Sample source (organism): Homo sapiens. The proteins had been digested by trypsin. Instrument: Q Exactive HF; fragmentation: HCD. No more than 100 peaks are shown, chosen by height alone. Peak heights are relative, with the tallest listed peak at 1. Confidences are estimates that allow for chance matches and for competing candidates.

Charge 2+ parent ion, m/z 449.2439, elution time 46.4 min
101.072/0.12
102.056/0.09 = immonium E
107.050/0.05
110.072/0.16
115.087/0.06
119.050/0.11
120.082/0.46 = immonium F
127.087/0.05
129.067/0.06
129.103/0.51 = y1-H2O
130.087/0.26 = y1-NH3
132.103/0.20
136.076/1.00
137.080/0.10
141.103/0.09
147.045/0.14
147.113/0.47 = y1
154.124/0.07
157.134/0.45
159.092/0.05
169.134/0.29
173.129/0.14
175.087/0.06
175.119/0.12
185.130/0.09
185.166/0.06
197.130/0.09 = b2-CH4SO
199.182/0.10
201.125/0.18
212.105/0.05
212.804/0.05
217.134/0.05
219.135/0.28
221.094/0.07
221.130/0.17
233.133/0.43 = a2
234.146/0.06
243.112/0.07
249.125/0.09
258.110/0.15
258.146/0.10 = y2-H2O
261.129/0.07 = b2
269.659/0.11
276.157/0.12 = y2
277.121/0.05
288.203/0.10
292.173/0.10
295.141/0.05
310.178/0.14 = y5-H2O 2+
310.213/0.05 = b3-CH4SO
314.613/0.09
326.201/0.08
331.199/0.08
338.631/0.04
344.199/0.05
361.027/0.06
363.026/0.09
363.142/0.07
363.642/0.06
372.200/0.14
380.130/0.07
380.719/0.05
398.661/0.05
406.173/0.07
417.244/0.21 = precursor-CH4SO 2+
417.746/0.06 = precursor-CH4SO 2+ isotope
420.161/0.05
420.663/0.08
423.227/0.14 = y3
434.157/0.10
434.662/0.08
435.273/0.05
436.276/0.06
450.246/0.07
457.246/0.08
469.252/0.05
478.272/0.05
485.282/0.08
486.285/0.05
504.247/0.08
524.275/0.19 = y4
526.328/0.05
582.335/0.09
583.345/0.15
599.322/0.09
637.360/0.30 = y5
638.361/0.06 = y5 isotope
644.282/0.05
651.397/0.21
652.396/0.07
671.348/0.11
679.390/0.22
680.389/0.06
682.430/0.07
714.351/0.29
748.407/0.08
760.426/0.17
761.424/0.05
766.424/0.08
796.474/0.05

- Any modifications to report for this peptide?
  Yes: oxidation on M1.

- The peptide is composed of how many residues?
  The peptide has 7 residues.

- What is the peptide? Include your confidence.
  M[+15.9949]ILTFEK
Conf.: 0.99

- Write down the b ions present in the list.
  b2.

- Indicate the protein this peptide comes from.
  Beta-catenin-like protein 1 (CTNNBL1, Q8WYA6), residues 85 to 91.

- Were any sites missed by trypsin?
  None present.

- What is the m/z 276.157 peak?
  The ion at m/z 276.157 is y2, corresponding to the last 2 residues (EK), charge 1+.